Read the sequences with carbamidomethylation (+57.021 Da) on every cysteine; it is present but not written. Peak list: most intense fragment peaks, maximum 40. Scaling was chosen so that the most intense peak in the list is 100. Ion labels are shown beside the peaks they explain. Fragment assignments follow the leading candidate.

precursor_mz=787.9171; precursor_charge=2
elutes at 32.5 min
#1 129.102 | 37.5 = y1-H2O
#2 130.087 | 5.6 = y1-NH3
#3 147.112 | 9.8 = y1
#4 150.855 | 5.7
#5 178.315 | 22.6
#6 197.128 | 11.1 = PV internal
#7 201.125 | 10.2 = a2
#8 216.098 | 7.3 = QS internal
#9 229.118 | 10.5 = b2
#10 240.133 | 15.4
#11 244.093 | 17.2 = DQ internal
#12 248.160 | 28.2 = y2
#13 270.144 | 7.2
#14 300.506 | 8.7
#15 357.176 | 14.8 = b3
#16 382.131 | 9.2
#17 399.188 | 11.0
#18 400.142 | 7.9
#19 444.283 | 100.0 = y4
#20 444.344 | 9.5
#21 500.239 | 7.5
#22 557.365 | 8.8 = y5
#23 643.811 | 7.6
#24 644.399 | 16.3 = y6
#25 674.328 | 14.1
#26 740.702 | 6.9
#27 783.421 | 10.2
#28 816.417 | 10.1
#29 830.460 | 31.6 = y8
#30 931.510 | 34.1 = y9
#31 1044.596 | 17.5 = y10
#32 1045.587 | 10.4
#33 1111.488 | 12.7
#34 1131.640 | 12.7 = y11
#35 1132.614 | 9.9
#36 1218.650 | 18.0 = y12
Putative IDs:
* IDQSSLTGESIPVTK | tentative, 50%
* IDQSSLTGESLPVTK | tentative, 50%
Observed mass: 1573.820 Da

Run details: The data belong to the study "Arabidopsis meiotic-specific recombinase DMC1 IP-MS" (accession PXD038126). The sample was taken from Arabidopsis thaliana. Recorded for this sample: treatment: anti-FLAG immunoprecipitation. Protease for the digest: trypsin. How were the spectra acquired? On Orbitrap Fusion Lumos, using HCD.